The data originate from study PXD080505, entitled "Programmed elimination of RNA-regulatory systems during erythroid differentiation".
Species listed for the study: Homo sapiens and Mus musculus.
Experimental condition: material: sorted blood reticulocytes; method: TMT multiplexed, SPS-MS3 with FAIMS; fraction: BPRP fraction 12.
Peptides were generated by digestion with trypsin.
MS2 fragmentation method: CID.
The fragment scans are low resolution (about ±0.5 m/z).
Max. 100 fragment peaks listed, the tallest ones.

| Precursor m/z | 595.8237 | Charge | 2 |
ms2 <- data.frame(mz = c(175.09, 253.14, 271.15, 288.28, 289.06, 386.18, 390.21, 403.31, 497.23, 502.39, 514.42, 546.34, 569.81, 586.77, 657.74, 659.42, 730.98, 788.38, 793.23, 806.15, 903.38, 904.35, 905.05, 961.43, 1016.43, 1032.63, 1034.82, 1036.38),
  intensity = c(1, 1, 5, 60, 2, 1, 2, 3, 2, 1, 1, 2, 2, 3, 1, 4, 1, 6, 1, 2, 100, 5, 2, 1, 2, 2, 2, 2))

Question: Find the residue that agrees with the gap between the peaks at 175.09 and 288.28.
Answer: The spacing of 113.19 matches leucine or isoleucine (L/I), whose residue mass is 113.08.

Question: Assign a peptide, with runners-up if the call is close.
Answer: [TMT6plex]-GMQLEDLR
Confidence: 0.99

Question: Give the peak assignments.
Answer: 175.09 [y1], 271.15 [y2-NH3], 288.28 [y2], 403.31 [y3], 546.34 [b3], 586.77 [p-H2O²⁺], 659.42 [b4], 788.38 [b5], 903.38 [b6], 1016.43 [b7]

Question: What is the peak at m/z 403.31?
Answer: Assignment for m/z 403.31: y3, i.e. the last 3 residues (DLR), charge 1+.

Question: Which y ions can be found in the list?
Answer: y1, y2 and y3.